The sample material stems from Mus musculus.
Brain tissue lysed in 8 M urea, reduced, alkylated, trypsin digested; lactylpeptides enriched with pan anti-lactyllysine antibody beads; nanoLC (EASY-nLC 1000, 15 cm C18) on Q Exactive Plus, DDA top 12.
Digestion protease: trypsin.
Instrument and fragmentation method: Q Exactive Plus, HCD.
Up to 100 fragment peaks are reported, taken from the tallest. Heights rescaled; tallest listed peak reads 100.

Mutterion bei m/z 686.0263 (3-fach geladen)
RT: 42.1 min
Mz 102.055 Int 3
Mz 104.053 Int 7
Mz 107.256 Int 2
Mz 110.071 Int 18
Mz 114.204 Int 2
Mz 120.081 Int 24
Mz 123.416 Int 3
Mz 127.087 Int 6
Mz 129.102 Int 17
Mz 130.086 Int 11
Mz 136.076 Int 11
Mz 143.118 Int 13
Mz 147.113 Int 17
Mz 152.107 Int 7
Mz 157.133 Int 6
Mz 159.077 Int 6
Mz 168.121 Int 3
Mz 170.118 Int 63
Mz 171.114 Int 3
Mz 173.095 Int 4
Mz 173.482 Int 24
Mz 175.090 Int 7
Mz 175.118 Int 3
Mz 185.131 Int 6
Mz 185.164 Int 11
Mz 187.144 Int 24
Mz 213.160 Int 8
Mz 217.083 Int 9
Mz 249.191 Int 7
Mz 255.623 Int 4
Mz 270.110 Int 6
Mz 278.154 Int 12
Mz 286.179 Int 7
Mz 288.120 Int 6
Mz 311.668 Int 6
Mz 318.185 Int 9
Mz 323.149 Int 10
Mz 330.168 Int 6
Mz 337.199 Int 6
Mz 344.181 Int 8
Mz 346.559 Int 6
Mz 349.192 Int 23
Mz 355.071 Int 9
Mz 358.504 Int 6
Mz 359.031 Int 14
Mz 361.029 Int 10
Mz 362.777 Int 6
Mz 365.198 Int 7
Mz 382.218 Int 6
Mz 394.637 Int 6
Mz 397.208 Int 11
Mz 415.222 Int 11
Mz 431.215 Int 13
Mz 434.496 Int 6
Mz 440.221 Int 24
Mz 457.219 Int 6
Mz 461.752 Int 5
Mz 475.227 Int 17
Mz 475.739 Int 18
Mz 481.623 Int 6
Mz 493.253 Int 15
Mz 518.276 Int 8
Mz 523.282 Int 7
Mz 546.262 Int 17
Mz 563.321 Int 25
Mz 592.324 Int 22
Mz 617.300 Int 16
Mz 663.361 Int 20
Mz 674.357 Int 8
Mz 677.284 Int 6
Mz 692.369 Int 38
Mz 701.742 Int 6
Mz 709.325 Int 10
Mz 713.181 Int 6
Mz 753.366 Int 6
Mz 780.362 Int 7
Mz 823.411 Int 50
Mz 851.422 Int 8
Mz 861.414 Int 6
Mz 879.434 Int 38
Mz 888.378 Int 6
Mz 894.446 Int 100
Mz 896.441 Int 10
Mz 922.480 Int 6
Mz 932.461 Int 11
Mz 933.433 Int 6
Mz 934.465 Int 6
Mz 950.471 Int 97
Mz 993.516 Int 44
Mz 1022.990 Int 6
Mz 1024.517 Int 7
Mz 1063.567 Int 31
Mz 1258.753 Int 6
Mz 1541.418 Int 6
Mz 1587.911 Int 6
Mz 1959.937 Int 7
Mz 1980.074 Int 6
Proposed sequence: GLGHQVATDALVAMEK(hib)AMK (90%)
Mods: hydroxyisobutyrylation on K16
Precursor mass error: +3.8 ppm
Bond coverage: 15 of 18
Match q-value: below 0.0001
From protein: RNA-splicing ligase RtcB homolog (Rtcb, Q99LF4)
Measured neutral mass: 2055.057 Da
Order not fixed by the main ion series: G1-L2, G3-H4, T8-D9
Matched peaks:
147.113: y1
278.154: y2
349.192: y3
563.321: y4
692.369: y5
823.411: y6
894.446: y7
993.516: y8
171.114: b2
365.198: b4
493.253: b5
592.324: b6
663.361: b7
879.434: b9
440.221: b9++
950.471: b10
475.739: b10++
1063.567: b11
129.102: y1-H2O
130.086: y1-NH3
674.357: y5-H2O
861.414: b9-H2O
431.215: b9-H2O++
932.461: b10-H2O
523.282: b11-H2O++
143.118: a2
337.199: a4
922.480: a10
157.133: int. AL-CO
185.131: int. AL
185.164: int. LV-CO
213.160: int. LV
217.083: int. TD
270.110: int. ATD-H2O
286.179: int. K(hib)A
288.120: int. ATD
323.149: int. GHQ
344.181: int. EK(hib)
397.208: int. EK(hib)A-H2O
415.222: int. EK(hib)A
475.227: int. MEK(hib)
546.262: int. AMEK(hib)
102.055: Imm-E
104.053: Imm-M
110.071: Imm-H